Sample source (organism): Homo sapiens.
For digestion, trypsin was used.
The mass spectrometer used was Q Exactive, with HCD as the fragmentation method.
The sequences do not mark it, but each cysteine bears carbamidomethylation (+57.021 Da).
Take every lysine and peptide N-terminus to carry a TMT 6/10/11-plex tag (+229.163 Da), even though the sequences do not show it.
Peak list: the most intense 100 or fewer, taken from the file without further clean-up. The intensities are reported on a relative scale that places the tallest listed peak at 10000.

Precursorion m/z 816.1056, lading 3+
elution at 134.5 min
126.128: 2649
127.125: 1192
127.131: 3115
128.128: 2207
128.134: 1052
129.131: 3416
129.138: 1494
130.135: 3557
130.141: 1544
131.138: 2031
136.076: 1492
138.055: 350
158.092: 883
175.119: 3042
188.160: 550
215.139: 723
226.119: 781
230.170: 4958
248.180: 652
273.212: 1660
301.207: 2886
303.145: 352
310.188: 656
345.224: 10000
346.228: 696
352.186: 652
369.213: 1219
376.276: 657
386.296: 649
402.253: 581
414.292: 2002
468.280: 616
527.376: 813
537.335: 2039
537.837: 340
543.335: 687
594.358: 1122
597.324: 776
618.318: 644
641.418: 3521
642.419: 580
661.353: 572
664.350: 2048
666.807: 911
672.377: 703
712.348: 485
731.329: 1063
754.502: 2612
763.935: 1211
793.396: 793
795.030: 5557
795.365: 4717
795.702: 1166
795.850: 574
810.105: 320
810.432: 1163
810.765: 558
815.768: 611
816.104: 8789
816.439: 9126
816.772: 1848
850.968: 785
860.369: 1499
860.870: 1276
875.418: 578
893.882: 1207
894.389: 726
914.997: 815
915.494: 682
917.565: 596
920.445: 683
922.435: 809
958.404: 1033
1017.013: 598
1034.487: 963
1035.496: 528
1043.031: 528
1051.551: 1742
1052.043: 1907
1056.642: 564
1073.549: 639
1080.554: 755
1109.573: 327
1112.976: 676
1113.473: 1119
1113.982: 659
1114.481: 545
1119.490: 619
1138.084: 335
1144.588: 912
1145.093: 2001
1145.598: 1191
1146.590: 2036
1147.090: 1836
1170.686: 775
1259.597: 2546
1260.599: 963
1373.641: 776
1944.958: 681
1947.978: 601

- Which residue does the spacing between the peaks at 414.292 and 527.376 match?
  Observed difference: 113.084. Matching residue: leucine or isoleucine (L/I). Residue mass: 113.084.

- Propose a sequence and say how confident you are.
  1. ALLNIYRNPQNSSQSADGLR	99%

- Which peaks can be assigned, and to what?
    345.224 y3
  816.439 prec+++ isotope
  816.104 prec+++
  230.170 intact tag
  130.135 reporter ion
  641.418 b4
  129.131 reporter ion
  127.131 reporter ion
  175.119 y1
  301.207 b1
  126.128 reporter ion
  754.502 b5
  1259.597 y12
  128.128 reporter ion
  537.335 b7++
  131.138 reporter ion
  414.292 b2
  1052.043 b17++ isotope
  816.772 prec+++ 2nd isotope
  1051.551 b17++
  273.212 a1
  130.141 reporter ion
  129.138 reporter ion
  136.076 imm Y
  763.935 b11++
  127.125 reporter ion
  810.432 prec-NH3+++
  594.358 b8++
  128.134 reporter ion
  1260.599 y12 isotope
  1034.487 y10
  158.092 y1-NH3
  914.997 b14++
  527.376 b3
  850.968 b13++
  226.119 int(PQ)
  1373.641 y13
  1170.686 b8-NH3
  346.228 y3 isotope
  920.445 y9
  915.494 b14++ isotope
  386.296 a2
  618.318 y6
  1073.549 y19++
  1017.013 y18++
  917.565 b6
  642.419 b4 isotope
  1056.642 b7-NH3
  810.765 prec-NH3+++ isotope
  1035.496 y10 isotope
  1043.031 b17-NH3++
  537.837 b7++ isotope
  810.105 prec-H2O+++

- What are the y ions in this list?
  y1, y3, y6, y9, y10, y12, y13, y18 and y19.